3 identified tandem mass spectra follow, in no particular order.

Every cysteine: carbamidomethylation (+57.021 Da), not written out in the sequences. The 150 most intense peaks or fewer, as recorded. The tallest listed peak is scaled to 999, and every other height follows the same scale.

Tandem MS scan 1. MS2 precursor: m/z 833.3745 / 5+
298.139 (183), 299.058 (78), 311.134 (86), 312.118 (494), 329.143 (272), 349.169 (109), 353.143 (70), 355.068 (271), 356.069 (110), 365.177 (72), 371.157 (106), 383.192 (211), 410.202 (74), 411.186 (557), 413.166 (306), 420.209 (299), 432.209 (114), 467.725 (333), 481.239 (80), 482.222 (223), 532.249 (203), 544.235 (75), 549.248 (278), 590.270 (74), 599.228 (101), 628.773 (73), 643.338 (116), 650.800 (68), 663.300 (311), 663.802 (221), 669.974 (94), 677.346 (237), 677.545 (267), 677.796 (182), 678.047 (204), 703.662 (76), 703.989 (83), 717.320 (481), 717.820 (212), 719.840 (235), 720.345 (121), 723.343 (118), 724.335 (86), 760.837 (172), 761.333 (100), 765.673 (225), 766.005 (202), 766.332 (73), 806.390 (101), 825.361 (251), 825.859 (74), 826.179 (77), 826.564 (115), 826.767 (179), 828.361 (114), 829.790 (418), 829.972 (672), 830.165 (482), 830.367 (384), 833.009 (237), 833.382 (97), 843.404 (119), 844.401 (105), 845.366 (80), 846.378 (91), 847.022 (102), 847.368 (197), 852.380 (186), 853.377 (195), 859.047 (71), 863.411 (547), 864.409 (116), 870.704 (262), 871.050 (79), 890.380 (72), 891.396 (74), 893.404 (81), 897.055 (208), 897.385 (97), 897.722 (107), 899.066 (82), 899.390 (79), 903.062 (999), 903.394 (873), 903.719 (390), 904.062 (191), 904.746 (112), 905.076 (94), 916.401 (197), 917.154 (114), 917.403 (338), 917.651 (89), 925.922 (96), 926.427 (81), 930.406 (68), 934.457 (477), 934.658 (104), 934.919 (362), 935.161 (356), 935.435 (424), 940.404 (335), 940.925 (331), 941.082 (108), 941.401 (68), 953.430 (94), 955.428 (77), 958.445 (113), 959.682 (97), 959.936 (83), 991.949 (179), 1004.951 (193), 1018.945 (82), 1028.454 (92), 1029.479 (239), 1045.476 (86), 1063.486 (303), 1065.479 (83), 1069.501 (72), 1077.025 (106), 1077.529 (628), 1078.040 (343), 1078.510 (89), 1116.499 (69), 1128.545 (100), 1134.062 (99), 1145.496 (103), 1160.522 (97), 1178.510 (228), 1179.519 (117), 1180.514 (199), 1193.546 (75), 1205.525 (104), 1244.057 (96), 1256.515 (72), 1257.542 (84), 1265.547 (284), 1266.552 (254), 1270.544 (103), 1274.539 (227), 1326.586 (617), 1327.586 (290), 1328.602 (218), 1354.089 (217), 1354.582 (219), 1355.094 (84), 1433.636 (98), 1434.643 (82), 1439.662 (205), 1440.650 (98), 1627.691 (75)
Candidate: QAEVANQETKEDLPAEN[+0.9840]GETKTEESPASDEAGEKEAKSD (99%)
Elemental formula: C168H268N46O77; Explained intensity: 59%; Protein match: Non-histone chromosomal protein HMG-14 (HMGN1, P05114); Species: Homo sapiens
Fragment assignments: 298.139 -> internal PAE, 311.134 -> b3-H2O, 312.118 -> b3-NH3, 329.143 -> b3, 349.169 -> y3, 371.157 -> internal PASD, 410.202 -> b4-H2O, 411.186 -> b4-NH3, 413.166 -> internal PAEN[+0.9840], 420.209 -> y4, 432.209 -> y8 2+, 467.725 -> y9 2+, 481.239 -> b5-H2O, 482.222 -> b5-NH3, 532.249 -> y10 2+, 549.248 -> y5, 599.228 -> internal PAEN[+0.9840]GE, 663.300 -> b12-H2O 2+, 663.802 -> b12-H2O 2+ 13C, 669.974 -> y19 3+, 677.346 -> y6, 703.662 -> y20 3+, 717.320 -> y14 2+, 717.820 -> y14 2+ 13C, 719.840 -> b13-H2O 2+, 720.345 -> b13-H2O 2+ 13C, 723.343 -> b7-H2O, 724.335 -> b7-NH3, 760.837 -> y15 2+, 761.333 -> y15 2+ 13C, 765.673 -> y22 3+, 766.005 -> y22 3+ 13C, 806.390 -> y7, 825.361 -> y16 2+, 825.859 -> y16 2+ 13C, 829.972 -> prec-NH3 5+, 830.165 -> prec-NH3 5+ 13C, 830.367 -> prec-NH3 5+ 13C2, 846.378 -> y8-NH3, 847.022 -> y24 3+, 852.380 -> b8-H2O, 853.377 -> b8-NH3, 863.411 -> y8, 864.409 -> y8 13C, 870.704 -> y25 3+, 903.062 -> y26 3+, 903.394 -> y26 3+ 13C, 925.922 -> b17-H2O 2+, 926.427 -> b17-H2O 2+ 13C, 934.457 -> y9, 934.919 -> b17 2+, 940.404 -> y18 2+, 953.430 -> b9-H2O, 1018.945 -> b19-H2O 2+, 1045.476 -> y10-H2O, 1063.486 -> y10, 1160.522 -> y11-H2O, 1178.510 -> y11, 1179.519 -> y11 13C, 1205.525 -> y23 2+, 1265.547 -> y12, 1266.552 -> y12 13C, 1326.586 -> b12-NH3, 1327.586 -> b12-NH3 13C, 1354.089 -> y26 2+, 1354.582 -> y26 2+ 13C, 1355.094 -> y26 2+ 13C2, 1433.636 -> y14, 1434.643 -> y14 13C, 1439.662 -> b13-NH3

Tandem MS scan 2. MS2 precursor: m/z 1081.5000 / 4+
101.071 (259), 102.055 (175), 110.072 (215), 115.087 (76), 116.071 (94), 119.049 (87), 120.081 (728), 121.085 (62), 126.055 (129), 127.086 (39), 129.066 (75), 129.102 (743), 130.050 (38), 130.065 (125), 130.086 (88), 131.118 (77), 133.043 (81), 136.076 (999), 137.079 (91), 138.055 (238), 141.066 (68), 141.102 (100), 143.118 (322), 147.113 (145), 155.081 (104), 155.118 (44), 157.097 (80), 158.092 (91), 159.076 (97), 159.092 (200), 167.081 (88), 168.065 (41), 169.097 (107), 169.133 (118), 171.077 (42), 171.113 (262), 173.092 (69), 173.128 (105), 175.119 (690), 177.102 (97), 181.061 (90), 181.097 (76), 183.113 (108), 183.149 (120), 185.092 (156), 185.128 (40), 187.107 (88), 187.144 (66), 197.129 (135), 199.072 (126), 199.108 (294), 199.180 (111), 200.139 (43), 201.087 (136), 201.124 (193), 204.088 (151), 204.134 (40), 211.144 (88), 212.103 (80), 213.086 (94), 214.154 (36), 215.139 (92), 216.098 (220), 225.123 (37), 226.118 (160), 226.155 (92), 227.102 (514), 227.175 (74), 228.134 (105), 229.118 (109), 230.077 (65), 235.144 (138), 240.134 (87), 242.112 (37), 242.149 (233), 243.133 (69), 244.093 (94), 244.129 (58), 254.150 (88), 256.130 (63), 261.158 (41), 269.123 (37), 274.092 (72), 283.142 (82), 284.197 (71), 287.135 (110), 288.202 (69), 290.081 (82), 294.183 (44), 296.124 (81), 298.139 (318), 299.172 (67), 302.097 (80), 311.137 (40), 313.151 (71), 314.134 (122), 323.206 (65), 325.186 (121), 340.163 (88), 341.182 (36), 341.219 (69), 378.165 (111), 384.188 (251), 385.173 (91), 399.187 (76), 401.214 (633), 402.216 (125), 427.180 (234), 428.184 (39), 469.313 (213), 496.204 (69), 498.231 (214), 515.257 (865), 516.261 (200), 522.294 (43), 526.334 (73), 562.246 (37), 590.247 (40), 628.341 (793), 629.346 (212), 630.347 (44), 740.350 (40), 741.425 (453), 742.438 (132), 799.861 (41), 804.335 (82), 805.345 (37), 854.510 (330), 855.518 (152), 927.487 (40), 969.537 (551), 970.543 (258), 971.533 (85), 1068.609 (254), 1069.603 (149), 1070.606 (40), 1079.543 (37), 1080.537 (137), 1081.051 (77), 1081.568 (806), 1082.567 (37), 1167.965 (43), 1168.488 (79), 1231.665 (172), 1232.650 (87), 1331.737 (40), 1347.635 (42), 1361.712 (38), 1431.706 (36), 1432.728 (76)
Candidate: [+43.0058]-IDWARYDDSRDHFCELDDERSPAAQYVDLLLNPER (90%)
Elemental formula: C186H276N54O64S; Explained intensity: 58%; Protein match: ERO1-like protein beta (ERO1B, Q86YB8); Species: Homo sapiens
Fragment assignments: 101.071 -> immonium Q, 102.055 -> immonium E, 110.072 -> immonium H, 120.081 -> immonium F, 121.085 -> immonium F 13C, 129.102 -> a1, 133.043 -> immonium C(cam), 136.076 -> immonium Y, 137.079 -> immonium Y 13C, 141.102 -> internal PA-CO, 157.097 -> b1, 158.092 -> y1-NH3, 159.092 -> immonium W, 167.081 -> internal SP-H2O, 169.097 -> internal PA, 175.119 -> y1, 185.092 -> internal SP, 199.108 -> internal PE-CO, 199.180 -> internal LL-CO, 200.139 -> internal LN-CO, 201.124 -> internal LD-CO, 212.103 -> internal NP, 215.139 -> internal EL-CO, 225.123 -> internal EL-H2O, 227.102 -> internal PE, 227.175 -> internal LL, 228.134 -> internal LN, 229.118 -> internal LD, 240.134 -> internal PAA, 243.133 -> internal EL, 244.129 -> a2, 256.130 -> internal SPA, 287.135 -> y2-NH3, 290.081 -> internal CE, 325.186 -> internal LNP, 341.219 -> internal LLN, 378.165 -> internal YVD, 384.188 -> y3-NH3, 401.214 -> y3, 402.216 -> y3 13C, 498.231 -> y4-NH3, 515.257 -> y4, 516.261 -> y4 13C, 628.341 -> y5, 629.346 -> y5 13C, 630.347 -> y5 13C2, 741.425 -> y6, 854.510 -> y7, 855.518 -> y7 13C, 969.537 -> y8, 970.543 -> y8 13C, 1068.609 -> y9, 1069.603 -> y9 13C, 1070.606 -> y9 13C2, 1231.665 -> y10

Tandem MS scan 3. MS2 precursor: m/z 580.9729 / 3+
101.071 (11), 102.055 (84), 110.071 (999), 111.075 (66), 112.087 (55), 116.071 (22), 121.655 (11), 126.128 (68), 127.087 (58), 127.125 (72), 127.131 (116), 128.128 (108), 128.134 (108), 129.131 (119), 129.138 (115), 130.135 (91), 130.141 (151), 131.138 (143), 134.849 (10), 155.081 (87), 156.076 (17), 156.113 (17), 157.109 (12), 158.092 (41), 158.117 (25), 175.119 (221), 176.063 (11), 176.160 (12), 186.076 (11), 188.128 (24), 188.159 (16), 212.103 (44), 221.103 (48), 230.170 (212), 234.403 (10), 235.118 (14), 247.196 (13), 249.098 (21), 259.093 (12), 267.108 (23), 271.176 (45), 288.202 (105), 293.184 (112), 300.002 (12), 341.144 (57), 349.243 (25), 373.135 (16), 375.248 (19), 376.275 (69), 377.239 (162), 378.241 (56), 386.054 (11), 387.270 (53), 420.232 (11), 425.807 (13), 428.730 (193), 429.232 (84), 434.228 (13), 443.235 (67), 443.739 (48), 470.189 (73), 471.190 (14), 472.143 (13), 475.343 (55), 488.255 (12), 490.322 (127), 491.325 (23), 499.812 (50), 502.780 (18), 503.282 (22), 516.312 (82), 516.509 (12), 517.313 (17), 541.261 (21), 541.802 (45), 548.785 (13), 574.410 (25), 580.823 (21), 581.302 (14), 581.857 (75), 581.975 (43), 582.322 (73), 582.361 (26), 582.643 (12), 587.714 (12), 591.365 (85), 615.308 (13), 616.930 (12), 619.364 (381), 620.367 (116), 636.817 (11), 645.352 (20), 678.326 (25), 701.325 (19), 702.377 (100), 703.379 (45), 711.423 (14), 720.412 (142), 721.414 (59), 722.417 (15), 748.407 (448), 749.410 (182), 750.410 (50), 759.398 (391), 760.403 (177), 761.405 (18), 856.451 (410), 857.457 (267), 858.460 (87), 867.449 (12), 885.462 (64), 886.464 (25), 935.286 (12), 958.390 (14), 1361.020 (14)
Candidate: TKFLEEHPGGEEVLR (90%)
Elemental formula: C77H121N21O25; Explained intensity: 47%; Protein match: Cytochrome b5 (CYB5A, P00167); Species: Homo sapiens
Fragment assignments: 102.055 -> immonium E, 110.071 -> immonium H, 111.075 -> immonium H 13C, 112.087 -> immonium R-NH3, 127.087 -> internal PG-CO, 155.081 -> internal PG, 157.109 -> y1-H2O, 158.092 -> y1-NH3, 175.119 -> y1, 212.103 -> internal PGG, 235.118 -> internal HP, 249.098 -> internal EH-H2O, 259.093 -> internal EE, 267.108 -> internal EH, 271.176 -> y2-NH3, 288.202 -> y2, 341.144 -> internal PGGE, 373.135 -> internal GGEE, 387.270 -> y3, 428.730 -> y8 2+, 429.232 -> y8 2+ 13C, 470.189 -> internal PGGEE, 471.190 -> internal PGGEE 13C, 488.255 -> y9-H2O 2+, 516.312 -> y4, 517.313 -> y4 13C, 645.352 -> y5, 702.377 -> y6, 703.379 -> y6 13C, 759.398 -> y7, 760.403 -> y7 13C, 761.405 -> y7 13C2, 856.451 -> y8, 857.457 -> y8 13C, 858.460 -> y8 13C2

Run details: The sample derives from Homo sapiens. The spectra were recorded with HCD fragmentation.